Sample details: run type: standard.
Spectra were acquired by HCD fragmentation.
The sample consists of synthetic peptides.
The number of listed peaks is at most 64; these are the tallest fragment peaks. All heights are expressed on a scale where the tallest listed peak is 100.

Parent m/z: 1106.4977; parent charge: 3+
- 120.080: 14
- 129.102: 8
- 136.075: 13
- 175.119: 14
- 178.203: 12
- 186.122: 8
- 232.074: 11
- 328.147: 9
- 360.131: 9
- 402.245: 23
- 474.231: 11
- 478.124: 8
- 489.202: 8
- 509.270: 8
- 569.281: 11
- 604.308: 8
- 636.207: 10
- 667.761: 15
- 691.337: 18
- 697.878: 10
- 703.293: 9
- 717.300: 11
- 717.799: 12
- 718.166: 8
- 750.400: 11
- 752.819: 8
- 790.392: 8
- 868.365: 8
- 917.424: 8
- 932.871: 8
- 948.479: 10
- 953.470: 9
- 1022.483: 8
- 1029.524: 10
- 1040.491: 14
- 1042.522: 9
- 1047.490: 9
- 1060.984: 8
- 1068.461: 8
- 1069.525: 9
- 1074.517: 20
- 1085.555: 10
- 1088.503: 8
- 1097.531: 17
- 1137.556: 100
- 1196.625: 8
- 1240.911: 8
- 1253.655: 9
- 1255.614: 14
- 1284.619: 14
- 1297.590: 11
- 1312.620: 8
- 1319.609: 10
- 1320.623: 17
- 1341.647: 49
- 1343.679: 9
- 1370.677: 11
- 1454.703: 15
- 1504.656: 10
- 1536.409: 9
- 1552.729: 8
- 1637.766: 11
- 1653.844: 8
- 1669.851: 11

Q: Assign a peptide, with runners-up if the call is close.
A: C(cam)SDDWKGHYANVAC(cam)AQLGFPSYVSSDNLR
Reliability: 0.99
Runners-up: none

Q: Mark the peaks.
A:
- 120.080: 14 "imm. F"
- 129.102: 8 "n/a"
- 136.075: 13 "imm. Y"
- 175.119: 14 "y1"
- 178.203: 12 "n/a"
- 186.122: 8 "internal KG"
- 232.074: 11 "internal AC(cam)"
- 328.147: 9 "n/a"
- 360.131: 9 "n/a"
- 402.245: 23 "y3"
- 474.231: 11 "n/a"
- 478.124: 8 "b4"
- 489.202: 8 "n/a"
- 509.270: 8 "n/a"
- 569.281: 11 "y10 2+"
- 604.308: 8 "y5"
- 636.207: 10 "n/a"
- 667.761: 15 "b11 2+"
- 691.337: 18 "y6"
- 697.878: 10 "n/a"
- 703.293: 9 "n/a"
- 717.300: 11 "b12 2+"
- 717.799: 12 "b12 2+ isotope"
- 718.166: 8 "n/a"
- 750.400: 11 "n/a"
- 752.819: 8 "b13 2+"
- 790.392: 8 "y7"
- 868.365: 8 "b15 2+"
- 917.424: 8 "n/a"
- 932.871: 8 "n/a"
- 948.479: 10 "n/a"
- 953.470: 9 "y8"
- 1022.483: 8 "y9-H2O"
- 1029.524: 10 "n/a"
- 1040.491: 14 "y9"
- 1042.522: 9 "n/a"
- 1047.490: 9 "n/a"
- 1060.984: 8 "n/a"
- 1068.461: 8 "n/a"
- 1069.525: 9 "n/a"
- 1074.517: 20 "n/a"
- 1085.555: 10 "n/a"
- 1088.503: 8 "n/a"
- 1097.531: 17 "n/a"
- 1137.556: 100 "y10"
- 1196.625: 8 "n/a"
- 1240.911: 8 "n/a"
- 1253.655: 9 "n/a"
- 1255.614: 14 "n/a"
- 1284.619: 14 "y11"
- 1297.590: 11 "n/a"
- 1312.620: 8 "n/a"
- 1319.609: 10 "n/a"
- 1320.623: 17 "n/a"
- 1341.647: 49 "y12"
- 1343.679: 9 "n/a"
- 1370.677: 11 "n/a"
- 1454.703: 15 "y13"
- 1504.656: 10 "b13"
- 1536.409: 9 "n/a"
- 1552.729: 8 "n/a"
- 1637.766: 11 "n/a"
- 1653.844: 8 "y15"
- 1669.851: 11 "n/a"

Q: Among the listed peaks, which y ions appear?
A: y1, y3, y5, y6, y7, y8, y9, y10, y11, y12, y13 and y15.

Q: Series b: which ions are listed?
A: b4, b11, b12, b13 and b15.

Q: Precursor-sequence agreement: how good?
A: Calculated m/z: 1106.4961; error: +1.4 ppm.